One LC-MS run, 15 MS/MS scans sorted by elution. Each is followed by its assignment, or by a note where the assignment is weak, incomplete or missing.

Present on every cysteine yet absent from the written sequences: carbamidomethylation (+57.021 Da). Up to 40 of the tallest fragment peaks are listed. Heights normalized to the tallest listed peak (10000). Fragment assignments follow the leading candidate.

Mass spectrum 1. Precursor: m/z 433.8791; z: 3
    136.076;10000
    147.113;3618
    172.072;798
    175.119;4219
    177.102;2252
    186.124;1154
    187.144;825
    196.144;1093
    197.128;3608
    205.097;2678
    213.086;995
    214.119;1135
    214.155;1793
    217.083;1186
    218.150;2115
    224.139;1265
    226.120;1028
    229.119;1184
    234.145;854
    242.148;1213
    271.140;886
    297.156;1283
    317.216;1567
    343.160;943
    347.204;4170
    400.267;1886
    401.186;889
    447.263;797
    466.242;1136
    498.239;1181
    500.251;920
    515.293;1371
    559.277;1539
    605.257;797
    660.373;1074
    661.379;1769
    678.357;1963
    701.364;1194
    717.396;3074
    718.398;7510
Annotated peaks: y1 at 175.119 | y3 at 400.267 | y4 at 515.293 | y5 at 678.357 | immonium Y at 136.076
Sequences that fit:
1. YDETLYDKPR (90%)
PTMs: none
Monoisotopic mass: 1298.6143 Da
Explained intensity: 25%
Protein match: GTPase Obg (obg, Q1LIQ0)
Organism: Cupriavidus metallidurans

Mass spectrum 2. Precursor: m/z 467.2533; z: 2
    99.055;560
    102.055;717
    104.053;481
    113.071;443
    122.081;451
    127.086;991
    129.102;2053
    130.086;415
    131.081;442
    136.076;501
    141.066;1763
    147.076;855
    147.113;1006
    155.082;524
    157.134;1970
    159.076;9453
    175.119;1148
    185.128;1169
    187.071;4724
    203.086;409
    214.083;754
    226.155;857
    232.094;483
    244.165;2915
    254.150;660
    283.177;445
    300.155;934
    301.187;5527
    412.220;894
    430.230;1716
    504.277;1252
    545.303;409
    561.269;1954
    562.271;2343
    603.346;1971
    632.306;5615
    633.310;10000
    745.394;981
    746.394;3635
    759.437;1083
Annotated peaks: y1 at 175.119 | y4 at 504.277 | y5 at 603.346 | y7 at 759.437 | b3 at 232.094 | b5 at 430.230 | b3-H2O at 214.083 | b5-H2O at 412.220 | a2 at 147.076
Sequences that fit:
1. SSGVVTLDR (90%)
PTMs: none
Monoisotopic mass: 932.4927 Da
Explained intensity: 14%
Protein match: Polyprenyl-pyrophosphate binding protein (yceI, Q1LJ50)
Organism: Cupriavidus metallidurans
Likely interfering peptide: DAIAMEGPK (2+), giving y1 at 147.113 | b2 at 187.071 | y2 at 244.165 | b3 at 300.155 | y3 at 301.187 | y5 at 561.269 | y6 at 632.306 | y7 at 745.394

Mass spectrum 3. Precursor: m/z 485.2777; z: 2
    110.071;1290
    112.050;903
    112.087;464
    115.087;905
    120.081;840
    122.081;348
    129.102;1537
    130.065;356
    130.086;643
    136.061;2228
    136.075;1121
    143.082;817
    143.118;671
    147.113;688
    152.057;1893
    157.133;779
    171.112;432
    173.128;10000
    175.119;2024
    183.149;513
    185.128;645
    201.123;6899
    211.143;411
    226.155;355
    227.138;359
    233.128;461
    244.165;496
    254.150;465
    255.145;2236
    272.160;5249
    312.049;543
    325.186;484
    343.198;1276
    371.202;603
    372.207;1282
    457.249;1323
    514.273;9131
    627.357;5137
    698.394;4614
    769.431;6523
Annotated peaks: y1 at 175.119 | y4 at 457.249 | y5 at 514.273 | y6 at 627.357 | y8 at 769.431 | b2 at 201.123 | b3 at 272.160 | b4 at 343.198 | y2-NH3 at 255.145 | b3-H2O at 254.150 | b4-H2O at 325.186 | a2 at 173.128 | a3 at 244.165 | int AA-CO at 115.087 | int AA at 143.082 | int LG-CO at 143.118 | int LA-CO at 157.133 | int LG at 171.112 | int LA at 185.128 | immonium R-NH3 at 112.087
Sequences that fit:
1. SLAALGGQPR (99%)
PTMs: none
Monoisotopic mass: 968.5403 Da
Explained intensity: 73%
Protein match: Ribose-5-phosphate isomerase A (cbbI2, Q1LLK9)
Organism: Cupriavidus metallidurans

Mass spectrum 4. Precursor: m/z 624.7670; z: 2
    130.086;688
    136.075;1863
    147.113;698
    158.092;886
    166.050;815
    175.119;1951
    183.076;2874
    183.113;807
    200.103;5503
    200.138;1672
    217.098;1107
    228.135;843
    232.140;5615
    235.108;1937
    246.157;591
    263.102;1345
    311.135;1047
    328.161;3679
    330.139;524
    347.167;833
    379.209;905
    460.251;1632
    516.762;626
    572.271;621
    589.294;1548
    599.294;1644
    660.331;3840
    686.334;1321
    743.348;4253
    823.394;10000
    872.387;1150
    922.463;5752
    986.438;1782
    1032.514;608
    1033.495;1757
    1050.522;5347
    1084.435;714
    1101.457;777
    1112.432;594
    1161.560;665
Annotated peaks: y1 at 175.119 | y3 at 379.209 | y5 at 599.294 | y6 at 686.334 | y7 at 743.348 | y8 at 872.387 | y9 at 986.438 | y10 at 1101.457 | b2 at 263.102 | y1-NH3 at 158.092 | y10-NH3 at 1084.435 | a2 at 235.108 | immonium Y at 136.075
Sequences that fit:
1. FDNEGSGYGFR (99%)
PTMs: none
Monoisotopic mass: 1247.5207 Da
Explained intensity: 25%
Protein match: ABC-type transporter, periplasmic component: HAAT family (Rmet_0920, Q1LPX0)
Organism: Cupriavidus metallidurans
Likely interfering peptide: AQQVYAELDGR (2+), giving b2 at 200.103 | y2 at 232.140 | b3 at 328.161 | y3 at 347.167 | y4 at 460.251 | y5 at 589.294 | y6 at 660.331 | y7 at 823.394 | y8 at 922.463 | y9 at 1050.522

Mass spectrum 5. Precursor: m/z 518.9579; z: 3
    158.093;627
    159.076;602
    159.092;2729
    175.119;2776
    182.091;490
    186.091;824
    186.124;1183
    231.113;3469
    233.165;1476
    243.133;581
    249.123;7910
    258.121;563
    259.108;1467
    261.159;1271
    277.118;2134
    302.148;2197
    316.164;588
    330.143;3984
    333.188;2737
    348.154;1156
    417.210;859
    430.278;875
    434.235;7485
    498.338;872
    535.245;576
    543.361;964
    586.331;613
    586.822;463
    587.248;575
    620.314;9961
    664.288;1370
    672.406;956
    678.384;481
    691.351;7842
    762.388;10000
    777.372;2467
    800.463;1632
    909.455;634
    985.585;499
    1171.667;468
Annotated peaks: y1 at 175.119 | y4 at 430.278 | y5 at 543.361 | y6 at 672.406 | y7 at 800.463 | y9 at 985.585 | y11(2+) at 586.331 | y13(2+) at 678.384 | y1-NH3 at 158.093 | b2-H2O at 182.091
Sequences that fit:
1. QAAIDAGKQEIALAR (90%)
PTMs: none
Monoisotopic mass: 1553.8526 Da
Explained intensity: 11%
Protein match: TRAP dicarboxylate transporter, DctP subunit (Rmet_1150, Q1LP90)
Organism: Cupriavidus metallidurans
Likely interfering peptide: EFAAWTGTR (2+), giving b2 at 277.118 | y3 at 333.188 | b3 at 348.154 | y4 at 434.235 | y5 at 620.314 | y6 at 691.351 | y7 at 762.388 | y8 at 909.455

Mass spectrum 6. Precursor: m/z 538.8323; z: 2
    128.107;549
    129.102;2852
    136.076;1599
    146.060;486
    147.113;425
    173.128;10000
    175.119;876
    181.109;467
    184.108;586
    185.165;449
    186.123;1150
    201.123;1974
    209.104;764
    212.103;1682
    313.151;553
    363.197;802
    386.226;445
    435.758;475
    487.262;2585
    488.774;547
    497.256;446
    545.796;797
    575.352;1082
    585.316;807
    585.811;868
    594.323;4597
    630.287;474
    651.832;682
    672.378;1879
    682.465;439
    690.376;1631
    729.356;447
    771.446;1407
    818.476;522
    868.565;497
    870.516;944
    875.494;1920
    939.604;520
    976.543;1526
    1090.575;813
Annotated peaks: y1 at 175.119 | y6 at 682.465 | y8 at 868.565 | y9 at 939.604 | b2 at 209.104 | a2 at 181.109
Sequences that fit:
1. HASVPVLVVR (90%)
PTMs: none
Monoisotopic mass: 1075.6502 Da
Explained intensity: 7%
Protein match: Universal stress protein (uspA9, Q1LF16)
Organism: Cupriavidus metallidurans
Likely interfering peptide: TVIDPNTGKDLVSTR (3+), giving b2 at 201.123 | y5 at 575.352 | y6 at 690.376 | y7 at 818.476 | y8 at 875.494 | y9 at 976.543

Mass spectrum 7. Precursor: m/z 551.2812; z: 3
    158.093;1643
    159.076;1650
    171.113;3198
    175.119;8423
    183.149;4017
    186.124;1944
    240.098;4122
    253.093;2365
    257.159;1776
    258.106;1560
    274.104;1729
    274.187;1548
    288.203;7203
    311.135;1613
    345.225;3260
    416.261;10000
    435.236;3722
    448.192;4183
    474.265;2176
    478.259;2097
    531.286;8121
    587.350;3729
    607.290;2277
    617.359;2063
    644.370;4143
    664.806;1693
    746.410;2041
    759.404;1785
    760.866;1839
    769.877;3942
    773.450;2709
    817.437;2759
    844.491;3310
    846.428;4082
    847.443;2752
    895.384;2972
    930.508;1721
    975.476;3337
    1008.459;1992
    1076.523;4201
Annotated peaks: y1 at 175.119 | y2 at 274.187 | y3 at 345.225 | y4 at 416.261 | y5 at 531.286 | y6 at 644.370 | y7 at 759.404 | y8 at 846.428 | y9 at 975.476 | y10 at 1076.523 | y11(2+) at 607.290 | y12(2+) at 664.806 | y14(2+) at 769.877 | b9 at 1008.459 | y1-NH3 at 158.093 | y2-NH3 at 257.159 | y14-H2O(2+) at 760.866 | a2 at 183.149 | int AV at 171.113 | int DH at 253.093 | int DAA at 258.106
Sequences that fit:
1. LPLDHTESDLDAAVR (99%)
PTMs: none
Monoisotopic mass: 1650.8213 Da
Explained intensity: 58%
Protein match: FAD dependent oxidoreductase (Rmet_0869, Q1LQ21)
Organism: Cupriavidus metallidurans

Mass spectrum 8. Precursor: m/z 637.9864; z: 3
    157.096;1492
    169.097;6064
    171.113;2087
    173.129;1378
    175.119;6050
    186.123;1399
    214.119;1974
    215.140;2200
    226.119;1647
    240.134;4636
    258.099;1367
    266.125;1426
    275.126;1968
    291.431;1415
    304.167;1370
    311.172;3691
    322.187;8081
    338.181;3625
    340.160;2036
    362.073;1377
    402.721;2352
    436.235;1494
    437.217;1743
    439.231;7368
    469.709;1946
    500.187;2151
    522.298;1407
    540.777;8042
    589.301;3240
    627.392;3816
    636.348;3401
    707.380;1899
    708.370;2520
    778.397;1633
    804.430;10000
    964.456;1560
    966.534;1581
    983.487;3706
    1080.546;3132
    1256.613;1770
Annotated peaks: y1 at 175.119 | y2 at 322.187 | y3 at 436.235 | y5 at 636.348 | y6 at 707.380 | y7 at 804.430 | y7(2+) at 402.721 | y8 at 964.456 | b2 at 171.113 | int AAA at 214.119 | int PAG at 226.119 | int PAA at 240.134 | int PAAA at 311.172 | int PAGN at 340.160 | int PAAAQ at 439.231
Sequences that fit:
1. AVPAAAQPAGNCPASLNFR (90%)
PTMs: only the fixed ones
Monoisotopic mass: 1910.9421 Da
Explained intensity: 49%
Protein match: Glutathione peroxidase (Rmet_0018, Q1LSH2)
Organism: Cupriavidus metallidurans

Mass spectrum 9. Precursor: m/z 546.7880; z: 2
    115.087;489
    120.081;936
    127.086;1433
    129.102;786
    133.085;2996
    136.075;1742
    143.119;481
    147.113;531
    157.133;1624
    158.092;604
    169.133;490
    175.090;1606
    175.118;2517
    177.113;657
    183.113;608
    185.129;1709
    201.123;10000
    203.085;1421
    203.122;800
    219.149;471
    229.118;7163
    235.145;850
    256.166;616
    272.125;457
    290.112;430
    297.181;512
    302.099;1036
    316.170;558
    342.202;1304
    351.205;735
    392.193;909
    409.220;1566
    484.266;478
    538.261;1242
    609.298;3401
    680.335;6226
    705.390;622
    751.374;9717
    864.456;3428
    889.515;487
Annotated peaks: y1 at 175.118 | y3 at 409.220 | y4 at 538.261 | y5 at 609.298 | y6 at 680.335 | y7 at 751.374 | y8 at 864.456 | b2 at 229.118 | b3 at 342.202 | y1-NH3 at 158.092 | y3-NH3 at 392.193 | a2 at 201.123 | int LA-CO at 157.133 | int LA at 185.129 | int LAA at 256.166 | int AAE at 272.125 | immonium Y at 136.075
Sequences that fit:
1. DLLAAAEYAR (99%)
PTMs: none
Monoisotopic mass: 1091.5611 Da
Explained intensity: 74%
Protein match: Soluble lytic murein transglycosylase (Rmet_0176, Q1LS14)
Organism: Cupriavidus metallidurans

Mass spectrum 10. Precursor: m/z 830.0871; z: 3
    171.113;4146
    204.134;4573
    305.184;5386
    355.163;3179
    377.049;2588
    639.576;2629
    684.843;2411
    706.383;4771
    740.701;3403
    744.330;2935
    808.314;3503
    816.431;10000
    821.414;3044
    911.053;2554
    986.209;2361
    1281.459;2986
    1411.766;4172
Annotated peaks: y2 at 204.134 | y3 at 305.184 | y7 at 816.431 | y12 at 1411.766 | y12(2+) at 706.383 | y14(2+) at 821.414 | b2 at 171.113 | int PEQ at 355.163
Sequences that fit:
1. LGVPAYM[Oxidation]VDDPEQLKPEWVTGK (90%)
PTMs: oxidation on M7
Monoisotopic mass: 2487.2356 Da
Explained intensity: 61%
Protein match: 4-hydroxy-3-methylbut-2-enyl diphosphate reductase (ispH, Q1LJD5)
Organism: Cupriavidus metallidurans

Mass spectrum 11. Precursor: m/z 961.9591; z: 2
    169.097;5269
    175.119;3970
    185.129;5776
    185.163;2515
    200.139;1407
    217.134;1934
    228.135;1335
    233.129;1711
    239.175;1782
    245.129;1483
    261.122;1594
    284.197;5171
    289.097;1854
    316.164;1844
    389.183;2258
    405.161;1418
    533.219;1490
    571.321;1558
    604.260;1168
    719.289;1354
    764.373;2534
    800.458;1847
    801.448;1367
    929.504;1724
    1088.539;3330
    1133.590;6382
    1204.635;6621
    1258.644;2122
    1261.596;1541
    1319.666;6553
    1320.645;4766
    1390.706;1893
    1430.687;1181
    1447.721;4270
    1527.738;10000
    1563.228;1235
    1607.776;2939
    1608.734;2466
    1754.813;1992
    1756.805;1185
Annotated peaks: y1 at 175.119 | y7 at 800.458 | y8 at 929.504 | y10 at 1133.590 | y11 at 1204.635 | b2 at 169.097 | b3 at 316.164 | b5 at 533.219 | b6 at 604.260 | int CGA at 289.097 | int PFC at 405.161
Sequences that fit:
1. APFCGANAGFEAAQLLER at M+1 (90%)
PTMs: only the fixed ones
Monoisotopic mass: 1920.9152 Da
Explained intensity: 30%

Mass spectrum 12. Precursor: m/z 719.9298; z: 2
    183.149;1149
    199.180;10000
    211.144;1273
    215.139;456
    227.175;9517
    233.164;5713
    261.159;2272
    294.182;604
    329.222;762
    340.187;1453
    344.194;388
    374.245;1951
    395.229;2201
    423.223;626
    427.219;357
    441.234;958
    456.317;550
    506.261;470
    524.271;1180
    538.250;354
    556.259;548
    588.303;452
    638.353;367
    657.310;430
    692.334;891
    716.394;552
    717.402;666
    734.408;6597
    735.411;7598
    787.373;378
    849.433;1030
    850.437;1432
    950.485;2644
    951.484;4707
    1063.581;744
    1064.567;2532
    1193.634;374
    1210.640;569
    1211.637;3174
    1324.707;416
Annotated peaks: y4 at 456.317
Sequences that fit:
1. EAGDLVALLTPVIK (60%)
Likely interfering peptide: ILFITDPLETFK (2+), giving b2 at 227.175 | y2 at 294.182 | b3 at 374.245 | y3 at 395.229 | y4 at 524.271 | y6 at 734.408 | y7 at 849.433 | y8 at 950.485 | y10 at 1210.640

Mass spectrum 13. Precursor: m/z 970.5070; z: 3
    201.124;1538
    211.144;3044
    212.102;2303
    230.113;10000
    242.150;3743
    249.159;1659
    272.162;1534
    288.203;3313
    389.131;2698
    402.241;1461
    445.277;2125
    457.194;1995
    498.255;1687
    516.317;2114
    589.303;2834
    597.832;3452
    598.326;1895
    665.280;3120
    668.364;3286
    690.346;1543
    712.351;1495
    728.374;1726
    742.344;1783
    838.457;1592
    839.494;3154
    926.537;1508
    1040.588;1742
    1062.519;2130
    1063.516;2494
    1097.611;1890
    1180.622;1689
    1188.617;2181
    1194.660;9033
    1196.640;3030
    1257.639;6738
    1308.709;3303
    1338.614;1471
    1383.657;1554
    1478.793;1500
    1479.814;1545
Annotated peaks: y2 at 288.203 | y3 at 402.241 | y8 at 839.494 | y9 at 926.537 | y10 at 1040.588 | y11 at 1097.611 | y12 at 1194.660 | y12(2+) at 597.832 | y13 at 1308.709 | y15 at 1478.793 | b4 at 389.131 | b6 at 665.280 | y17-NH3(2+) at 838.457 | int GGP at 212.102 | int PLIQTD at 668.364
Sequences that fit:
1. DTGDYLPLIQTDVAVNPGNSGGPLINLR (90%)
PTMs: none
Monoisotopic mass: 2908.4931 Da
Explained intensity: 41%
Protein match: Probable periplasmic serine endoprotease DegP-like (mucD, Q1LKM7)
Organism: Cupriavidus metallidurans

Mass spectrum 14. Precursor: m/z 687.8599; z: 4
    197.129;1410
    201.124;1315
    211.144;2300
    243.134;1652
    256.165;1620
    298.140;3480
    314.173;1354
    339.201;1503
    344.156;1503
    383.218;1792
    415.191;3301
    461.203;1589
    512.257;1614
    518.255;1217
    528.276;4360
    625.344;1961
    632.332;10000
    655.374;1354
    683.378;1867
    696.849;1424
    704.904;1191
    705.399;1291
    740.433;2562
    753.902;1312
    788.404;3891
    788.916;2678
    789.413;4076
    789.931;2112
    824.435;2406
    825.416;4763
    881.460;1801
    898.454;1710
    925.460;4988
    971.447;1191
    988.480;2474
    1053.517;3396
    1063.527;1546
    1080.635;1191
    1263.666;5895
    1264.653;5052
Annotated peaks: y3 at 383.218 | y4 at 512.257 | y5 at 625.344 | y6 at 788.404 | y7 at 925.460 | y8 at 1053.517 | y10 at 1263.666 | y10(2+) at 632.332 | y11(2+) at 696.849 | y13(2+) at 788.916 | y14(2+) at 824.435 | b3 at 344.156 | b4 at 415.191 | b5 at 528.276 | b8 at 825.416 | b9 at 988.480 | y8-H2O(2+) at 518.255 | b9-NH3 at 971.447 | int IP at 211.144 | int LE at 243.134 | int LAA at 256.165 | int PAE at 298.140 | int ALE at 314.173 | int PIQ at 339.201 | int PAEY at 461.203 | y13(2+) M+1 at 789.413
Sequences that fit:
1. TNQAIPAEYLAALEPIQHYLEAHR (99%)
PTMs: none
Monoisotopic mass: 2747.4031 Da
Explained intensity: 75%
Protein match: Nuclear transport factor 2 family protein (Rmet_5654, Q1LBG3)
Organism: Cupriavidus metallidurans

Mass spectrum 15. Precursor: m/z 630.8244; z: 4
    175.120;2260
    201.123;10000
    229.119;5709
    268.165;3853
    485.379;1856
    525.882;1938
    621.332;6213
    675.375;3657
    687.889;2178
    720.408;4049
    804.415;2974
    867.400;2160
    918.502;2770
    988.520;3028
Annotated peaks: y7 at 675.375 | y8 at 804.415 | y10 at 988.520 | b2 at 229.119 | a2 at 201.123
Sequences that fit:
1. DLVDFMVSGPVMIQALEGESAIAK (60%)

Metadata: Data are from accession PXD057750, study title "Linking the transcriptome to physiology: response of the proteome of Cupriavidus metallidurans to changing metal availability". Source organism: Cupriavidus metallidurans CH34. The protease used was trypsin. MS instrument: Orbitrap Exploris 480 | fragmentation: HCD.